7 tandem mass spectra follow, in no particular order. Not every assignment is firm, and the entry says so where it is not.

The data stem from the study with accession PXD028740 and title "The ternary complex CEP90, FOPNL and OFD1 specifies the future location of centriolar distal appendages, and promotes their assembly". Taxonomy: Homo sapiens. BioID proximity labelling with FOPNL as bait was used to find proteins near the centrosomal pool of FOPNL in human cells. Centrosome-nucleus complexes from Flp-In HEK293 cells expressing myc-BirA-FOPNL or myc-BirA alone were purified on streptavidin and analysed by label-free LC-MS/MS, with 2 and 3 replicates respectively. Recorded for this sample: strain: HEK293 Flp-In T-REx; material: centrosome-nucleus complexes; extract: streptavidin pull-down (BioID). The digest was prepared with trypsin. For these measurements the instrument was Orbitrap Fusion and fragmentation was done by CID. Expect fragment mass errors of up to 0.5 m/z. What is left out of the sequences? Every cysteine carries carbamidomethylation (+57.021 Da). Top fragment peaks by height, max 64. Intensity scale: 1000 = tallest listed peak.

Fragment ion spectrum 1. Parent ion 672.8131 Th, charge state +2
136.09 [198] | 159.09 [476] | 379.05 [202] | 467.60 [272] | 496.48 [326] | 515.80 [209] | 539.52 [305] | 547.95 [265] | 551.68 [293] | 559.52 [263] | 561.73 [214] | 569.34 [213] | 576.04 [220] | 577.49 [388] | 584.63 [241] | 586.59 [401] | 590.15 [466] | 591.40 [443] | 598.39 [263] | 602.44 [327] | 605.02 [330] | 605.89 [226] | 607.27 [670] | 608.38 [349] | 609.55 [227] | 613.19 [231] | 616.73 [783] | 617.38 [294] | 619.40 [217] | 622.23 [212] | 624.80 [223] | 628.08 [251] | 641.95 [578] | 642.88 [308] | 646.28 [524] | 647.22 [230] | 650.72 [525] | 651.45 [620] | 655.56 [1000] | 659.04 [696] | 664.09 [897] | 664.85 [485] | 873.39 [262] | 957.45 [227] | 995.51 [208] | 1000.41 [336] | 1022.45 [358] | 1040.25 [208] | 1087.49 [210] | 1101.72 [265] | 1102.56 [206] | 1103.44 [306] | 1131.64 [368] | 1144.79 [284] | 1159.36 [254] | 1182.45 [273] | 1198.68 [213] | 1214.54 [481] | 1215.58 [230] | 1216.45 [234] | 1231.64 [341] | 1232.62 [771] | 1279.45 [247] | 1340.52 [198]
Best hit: not identified

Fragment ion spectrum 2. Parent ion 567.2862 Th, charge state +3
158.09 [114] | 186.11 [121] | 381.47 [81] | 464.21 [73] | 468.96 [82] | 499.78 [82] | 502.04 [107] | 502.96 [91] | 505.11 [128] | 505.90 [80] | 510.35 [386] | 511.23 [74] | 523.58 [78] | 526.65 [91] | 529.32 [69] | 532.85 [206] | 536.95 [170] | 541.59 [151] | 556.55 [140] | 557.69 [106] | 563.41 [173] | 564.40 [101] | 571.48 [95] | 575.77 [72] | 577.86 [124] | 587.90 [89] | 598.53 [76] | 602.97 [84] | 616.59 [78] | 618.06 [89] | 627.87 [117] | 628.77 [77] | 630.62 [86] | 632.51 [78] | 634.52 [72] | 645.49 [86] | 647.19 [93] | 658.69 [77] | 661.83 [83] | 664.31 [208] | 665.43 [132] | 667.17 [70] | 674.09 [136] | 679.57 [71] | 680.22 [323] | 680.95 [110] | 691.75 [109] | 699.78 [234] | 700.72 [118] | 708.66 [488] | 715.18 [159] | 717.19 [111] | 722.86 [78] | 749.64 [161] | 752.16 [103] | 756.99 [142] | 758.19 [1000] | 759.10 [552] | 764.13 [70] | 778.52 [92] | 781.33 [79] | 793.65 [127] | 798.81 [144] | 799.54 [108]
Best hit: NAVSVHSNLNSEAVMK
Estimated probability: 0.35
Next best: another sequence or form (prob. 0.65)
Fragment matches: y6 = 664.31 | y7 = 778.52 | y13++ = 708.66 | y14++ = 758.19 | y15++ = 793.65 | b2 = 186.11 | a2 = 158.09

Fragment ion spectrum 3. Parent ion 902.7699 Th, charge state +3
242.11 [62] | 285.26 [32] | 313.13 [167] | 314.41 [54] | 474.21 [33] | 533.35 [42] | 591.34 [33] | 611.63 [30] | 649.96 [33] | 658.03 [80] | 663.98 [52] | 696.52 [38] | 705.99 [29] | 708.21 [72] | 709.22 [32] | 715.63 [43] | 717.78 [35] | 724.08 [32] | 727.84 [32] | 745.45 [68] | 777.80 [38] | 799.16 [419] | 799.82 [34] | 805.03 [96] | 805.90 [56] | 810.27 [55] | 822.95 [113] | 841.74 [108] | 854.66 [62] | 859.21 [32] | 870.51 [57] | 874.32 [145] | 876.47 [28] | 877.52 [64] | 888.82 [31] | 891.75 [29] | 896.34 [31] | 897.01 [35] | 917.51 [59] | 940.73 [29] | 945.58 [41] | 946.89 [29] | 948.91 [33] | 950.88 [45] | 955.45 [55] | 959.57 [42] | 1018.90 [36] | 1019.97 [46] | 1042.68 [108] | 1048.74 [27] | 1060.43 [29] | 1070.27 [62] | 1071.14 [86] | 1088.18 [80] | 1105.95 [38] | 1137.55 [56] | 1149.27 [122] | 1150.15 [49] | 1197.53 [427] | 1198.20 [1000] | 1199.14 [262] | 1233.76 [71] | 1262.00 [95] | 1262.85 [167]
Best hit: SPGAPSAGEAEARPSPSTTPLPDSSPSR
Estimated probability: 0.90
Fragment matches: y5 = 533.35 | y7 = 745.45 | y9 = 955.45 | y21++ = 1070.27 | y23++ = 1149.27 | y24++ = 1197.53 | y24+++ = 799.16 | y26++ = 1262.00 | b3 = 242.11 | b4 = 313.13 | b19++ = 876.47 | y16++ or y26+++ = 841.74

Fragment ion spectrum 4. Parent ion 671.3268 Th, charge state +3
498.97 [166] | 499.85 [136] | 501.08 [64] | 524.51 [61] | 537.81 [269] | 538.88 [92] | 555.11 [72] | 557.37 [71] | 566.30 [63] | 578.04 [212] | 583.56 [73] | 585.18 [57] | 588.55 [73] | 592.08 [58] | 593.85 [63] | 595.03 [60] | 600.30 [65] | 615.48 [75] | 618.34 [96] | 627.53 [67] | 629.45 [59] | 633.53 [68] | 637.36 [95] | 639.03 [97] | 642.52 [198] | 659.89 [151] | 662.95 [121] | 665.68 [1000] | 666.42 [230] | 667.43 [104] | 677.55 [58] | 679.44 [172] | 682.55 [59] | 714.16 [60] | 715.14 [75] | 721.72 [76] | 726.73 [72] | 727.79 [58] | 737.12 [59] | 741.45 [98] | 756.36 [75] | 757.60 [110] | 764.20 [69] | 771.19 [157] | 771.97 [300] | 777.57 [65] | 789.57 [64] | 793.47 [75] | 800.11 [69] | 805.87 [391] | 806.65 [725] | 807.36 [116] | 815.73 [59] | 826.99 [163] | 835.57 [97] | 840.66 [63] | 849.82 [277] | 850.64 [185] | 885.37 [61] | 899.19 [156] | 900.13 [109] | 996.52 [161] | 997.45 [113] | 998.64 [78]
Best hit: QSVSPPYKEPSAYQSSTR
Estimated probability: 0.45
Next best: another sequence or form (prob. 0.55)
Fragment matches: y5 = 578.04 | y8 = 899.19 | y13++ = 757.60 | y14++ = 805.87 | b5 or y9++ = 498.97 | y8 13C = 900.13

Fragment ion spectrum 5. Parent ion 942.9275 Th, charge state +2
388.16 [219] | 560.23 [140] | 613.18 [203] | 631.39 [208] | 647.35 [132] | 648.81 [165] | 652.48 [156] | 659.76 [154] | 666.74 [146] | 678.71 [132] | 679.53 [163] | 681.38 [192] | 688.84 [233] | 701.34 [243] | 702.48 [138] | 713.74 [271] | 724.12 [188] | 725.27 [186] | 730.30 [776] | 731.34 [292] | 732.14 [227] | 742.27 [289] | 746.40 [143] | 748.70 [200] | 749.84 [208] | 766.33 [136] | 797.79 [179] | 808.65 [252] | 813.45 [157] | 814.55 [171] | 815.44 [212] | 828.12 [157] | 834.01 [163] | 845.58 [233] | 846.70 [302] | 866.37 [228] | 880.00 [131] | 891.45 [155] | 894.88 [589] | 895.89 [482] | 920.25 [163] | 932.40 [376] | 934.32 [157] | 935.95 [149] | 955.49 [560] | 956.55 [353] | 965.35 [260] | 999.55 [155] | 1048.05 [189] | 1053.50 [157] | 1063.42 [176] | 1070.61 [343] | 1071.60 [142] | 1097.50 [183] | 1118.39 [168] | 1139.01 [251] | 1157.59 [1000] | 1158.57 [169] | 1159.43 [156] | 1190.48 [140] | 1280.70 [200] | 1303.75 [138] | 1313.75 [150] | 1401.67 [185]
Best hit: not identified

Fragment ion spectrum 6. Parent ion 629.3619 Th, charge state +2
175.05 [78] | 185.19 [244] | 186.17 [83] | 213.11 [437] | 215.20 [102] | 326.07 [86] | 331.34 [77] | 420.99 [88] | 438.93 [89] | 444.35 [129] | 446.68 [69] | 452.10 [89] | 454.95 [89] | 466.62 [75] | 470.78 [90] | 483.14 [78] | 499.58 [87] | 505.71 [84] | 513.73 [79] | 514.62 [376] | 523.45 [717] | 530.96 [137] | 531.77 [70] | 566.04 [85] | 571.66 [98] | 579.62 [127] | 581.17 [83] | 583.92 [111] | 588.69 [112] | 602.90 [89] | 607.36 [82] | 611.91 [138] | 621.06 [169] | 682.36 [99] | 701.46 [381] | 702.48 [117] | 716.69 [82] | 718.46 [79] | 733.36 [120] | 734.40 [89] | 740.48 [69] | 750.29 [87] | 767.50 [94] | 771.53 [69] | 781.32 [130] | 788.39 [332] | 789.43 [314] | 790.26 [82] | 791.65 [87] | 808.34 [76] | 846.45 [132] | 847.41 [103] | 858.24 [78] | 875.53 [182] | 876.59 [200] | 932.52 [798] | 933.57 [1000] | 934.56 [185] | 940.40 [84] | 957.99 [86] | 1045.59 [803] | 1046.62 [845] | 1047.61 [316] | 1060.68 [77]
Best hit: unassigned

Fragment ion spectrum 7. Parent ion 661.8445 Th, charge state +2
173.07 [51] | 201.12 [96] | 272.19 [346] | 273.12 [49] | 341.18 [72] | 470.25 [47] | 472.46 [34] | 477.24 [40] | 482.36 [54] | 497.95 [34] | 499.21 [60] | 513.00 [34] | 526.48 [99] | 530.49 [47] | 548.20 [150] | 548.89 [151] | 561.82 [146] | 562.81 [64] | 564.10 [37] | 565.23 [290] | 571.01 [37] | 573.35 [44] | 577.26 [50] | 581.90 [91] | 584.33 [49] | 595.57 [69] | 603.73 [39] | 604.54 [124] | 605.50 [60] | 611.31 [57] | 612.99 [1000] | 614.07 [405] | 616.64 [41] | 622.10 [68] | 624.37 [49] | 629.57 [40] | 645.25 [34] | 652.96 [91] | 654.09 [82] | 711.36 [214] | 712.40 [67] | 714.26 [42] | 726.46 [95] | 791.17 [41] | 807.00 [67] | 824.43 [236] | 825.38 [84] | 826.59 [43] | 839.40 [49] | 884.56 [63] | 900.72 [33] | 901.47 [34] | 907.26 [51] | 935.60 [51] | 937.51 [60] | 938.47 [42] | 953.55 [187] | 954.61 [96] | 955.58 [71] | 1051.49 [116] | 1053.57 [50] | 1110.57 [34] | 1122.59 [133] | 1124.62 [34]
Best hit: TVANLLSGKS(+79.97)PR
Estimated probability: 0.99
Fragment matches: y5 = 624.37 | y6 = 711.36 | y7 = 824.43 | y8 = 937.51 | y10 = 1122.59 | y10++ = 561.82 | y11++ = 611.31 | b2 = 201.12 | b5 = 499.21 | b9 = 884.56 | y3-H3PO4 = 341.18 | y7-H3PO4 = 726.46 | b5-NH3 = 482.36 | a2 = 173.07 | y2 or b3 = 272.19 | y9++ or b10++ = 526.48 | y9-H3PO4 or b10-H3PO4 = 953.55 | b10 or y9 = 1051.49 | p-H3PO4++ = 612.99 | p-H2O++ = 652.96 | y6 13C = 712.40 | y7 13C = 825.38 | y8 13C = 938.47